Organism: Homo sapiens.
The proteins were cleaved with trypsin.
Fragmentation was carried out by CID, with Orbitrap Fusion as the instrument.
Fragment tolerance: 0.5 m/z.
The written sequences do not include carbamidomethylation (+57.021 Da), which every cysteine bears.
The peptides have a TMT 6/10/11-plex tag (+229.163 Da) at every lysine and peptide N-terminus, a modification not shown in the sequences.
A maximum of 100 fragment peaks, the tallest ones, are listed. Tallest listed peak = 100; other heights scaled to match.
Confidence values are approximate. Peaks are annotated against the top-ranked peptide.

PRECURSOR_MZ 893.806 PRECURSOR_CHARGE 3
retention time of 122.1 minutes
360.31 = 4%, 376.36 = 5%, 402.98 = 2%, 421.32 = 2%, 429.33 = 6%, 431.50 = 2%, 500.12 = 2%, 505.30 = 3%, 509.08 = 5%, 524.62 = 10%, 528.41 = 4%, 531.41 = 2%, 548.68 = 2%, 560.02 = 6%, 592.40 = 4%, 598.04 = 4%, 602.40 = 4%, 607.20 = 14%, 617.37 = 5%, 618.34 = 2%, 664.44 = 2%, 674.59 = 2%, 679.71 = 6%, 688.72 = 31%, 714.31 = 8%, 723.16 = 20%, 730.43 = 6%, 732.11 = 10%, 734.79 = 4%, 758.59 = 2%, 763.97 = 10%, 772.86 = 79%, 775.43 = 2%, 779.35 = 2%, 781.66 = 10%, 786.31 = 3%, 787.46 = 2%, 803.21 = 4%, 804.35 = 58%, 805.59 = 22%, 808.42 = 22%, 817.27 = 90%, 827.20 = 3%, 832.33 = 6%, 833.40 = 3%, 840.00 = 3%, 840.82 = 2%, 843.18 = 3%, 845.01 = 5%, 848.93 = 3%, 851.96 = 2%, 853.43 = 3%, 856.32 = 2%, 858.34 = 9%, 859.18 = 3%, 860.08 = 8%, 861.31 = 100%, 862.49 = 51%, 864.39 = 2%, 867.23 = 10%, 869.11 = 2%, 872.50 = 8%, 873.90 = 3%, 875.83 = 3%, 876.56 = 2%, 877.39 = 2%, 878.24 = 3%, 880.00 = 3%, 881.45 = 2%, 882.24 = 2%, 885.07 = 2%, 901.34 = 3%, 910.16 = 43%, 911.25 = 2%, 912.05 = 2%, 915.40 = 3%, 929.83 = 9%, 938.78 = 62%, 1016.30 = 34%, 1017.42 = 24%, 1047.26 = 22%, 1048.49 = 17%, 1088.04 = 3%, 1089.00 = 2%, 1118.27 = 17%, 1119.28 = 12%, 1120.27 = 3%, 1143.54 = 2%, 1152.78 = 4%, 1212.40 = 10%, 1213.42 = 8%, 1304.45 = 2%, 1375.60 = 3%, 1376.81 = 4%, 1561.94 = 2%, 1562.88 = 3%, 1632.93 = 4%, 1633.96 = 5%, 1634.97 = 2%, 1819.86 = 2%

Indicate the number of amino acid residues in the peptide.
Number of residues: 21.

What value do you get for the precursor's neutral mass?
The value is 2678.396 Da, the product of (m/z − 1.00728) and 3.

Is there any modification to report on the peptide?
None.

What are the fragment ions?
524.62	y7(2+)
607.20	b10(2+)
688.72	b11(2+)
723.16	b12-H2O(2+) or b12-NH3(2+)
732.11	b12(2+)
772.86	b13-H2O(2+) or b13-NH3(2+)
781.66	b13(2+)
804.35	y5
808.42	b14-NH3(2+) or b14-H2O(2+)
817.27	b14(2+)
832.33	y13(2+)
843.18	y6-H2O
858.34	b6
859.18	b6 isotope
861.31	y6
862.49	y6 isotope
910.16	b15(2+)
915.40	b7
929.83	b16-H2O(2+) or b16-NH3(2+)
938.78	b16(2+)
1016.30	b8
1017.42	b8 isotope
1047.26	y7
1088.04	b19(2+)
1118.27	y8
1119.28	y8 isotope
1212.40	b10
1213.42	b10 isotope
1304.45	y10
1375.60	b11

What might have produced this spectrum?
STLAQQGTPVYSVAWGPDSEK (prob. 99%)

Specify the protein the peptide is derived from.
Intraflagellar transport protein 80 homolog (IFT80, Q9P2H3), residues 141 to 161.